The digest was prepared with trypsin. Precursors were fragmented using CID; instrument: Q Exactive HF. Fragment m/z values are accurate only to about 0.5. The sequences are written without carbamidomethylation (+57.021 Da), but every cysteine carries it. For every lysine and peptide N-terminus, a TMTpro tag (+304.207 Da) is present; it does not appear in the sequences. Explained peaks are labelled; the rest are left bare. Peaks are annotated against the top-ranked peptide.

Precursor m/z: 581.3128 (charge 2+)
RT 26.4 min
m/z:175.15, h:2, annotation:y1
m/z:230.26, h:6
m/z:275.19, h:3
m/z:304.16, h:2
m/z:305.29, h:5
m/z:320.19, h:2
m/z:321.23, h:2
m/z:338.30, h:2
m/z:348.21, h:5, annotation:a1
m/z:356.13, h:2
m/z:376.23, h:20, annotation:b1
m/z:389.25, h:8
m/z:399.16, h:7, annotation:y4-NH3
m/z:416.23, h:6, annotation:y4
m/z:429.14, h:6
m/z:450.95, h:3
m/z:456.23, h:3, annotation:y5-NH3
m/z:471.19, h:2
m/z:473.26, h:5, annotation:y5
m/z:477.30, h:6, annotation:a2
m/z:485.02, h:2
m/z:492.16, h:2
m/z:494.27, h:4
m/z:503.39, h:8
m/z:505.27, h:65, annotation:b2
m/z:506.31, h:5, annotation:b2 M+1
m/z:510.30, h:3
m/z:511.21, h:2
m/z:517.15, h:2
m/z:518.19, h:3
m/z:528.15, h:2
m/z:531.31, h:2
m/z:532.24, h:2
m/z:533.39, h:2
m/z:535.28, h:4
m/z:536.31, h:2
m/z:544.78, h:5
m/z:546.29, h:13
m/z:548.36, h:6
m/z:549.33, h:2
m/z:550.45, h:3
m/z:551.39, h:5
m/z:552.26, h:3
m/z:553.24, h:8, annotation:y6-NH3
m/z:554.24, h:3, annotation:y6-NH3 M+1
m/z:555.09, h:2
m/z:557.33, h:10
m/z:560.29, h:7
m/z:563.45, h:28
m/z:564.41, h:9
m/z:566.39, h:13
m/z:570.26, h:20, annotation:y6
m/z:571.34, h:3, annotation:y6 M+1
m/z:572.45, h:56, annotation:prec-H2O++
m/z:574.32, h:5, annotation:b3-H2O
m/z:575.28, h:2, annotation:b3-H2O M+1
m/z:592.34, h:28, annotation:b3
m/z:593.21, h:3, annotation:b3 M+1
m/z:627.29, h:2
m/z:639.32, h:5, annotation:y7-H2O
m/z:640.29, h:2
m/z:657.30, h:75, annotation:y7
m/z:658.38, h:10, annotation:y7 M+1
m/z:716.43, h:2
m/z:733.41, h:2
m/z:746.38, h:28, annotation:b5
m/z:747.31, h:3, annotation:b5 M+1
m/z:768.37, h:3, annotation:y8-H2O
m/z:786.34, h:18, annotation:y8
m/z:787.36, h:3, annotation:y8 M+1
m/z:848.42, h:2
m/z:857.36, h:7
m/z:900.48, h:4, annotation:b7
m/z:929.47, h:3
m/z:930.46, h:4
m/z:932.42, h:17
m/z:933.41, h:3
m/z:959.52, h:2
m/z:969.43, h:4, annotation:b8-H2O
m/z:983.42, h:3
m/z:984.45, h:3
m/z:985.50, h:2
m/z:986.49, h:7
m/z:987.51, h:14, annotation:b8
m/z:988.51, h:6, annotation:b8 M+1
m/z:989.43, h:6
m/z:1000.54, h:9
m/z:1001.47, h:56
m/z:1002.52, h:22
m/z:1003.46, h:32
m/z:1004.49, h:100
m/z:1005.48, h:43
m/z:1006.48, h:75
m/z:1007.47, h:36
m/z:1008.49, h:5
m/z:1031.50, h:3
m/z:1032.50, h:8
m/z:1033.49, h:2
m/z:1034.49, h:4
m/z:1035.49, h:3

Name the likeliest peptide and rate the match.
AESPGPGSR
Match probability: 0.99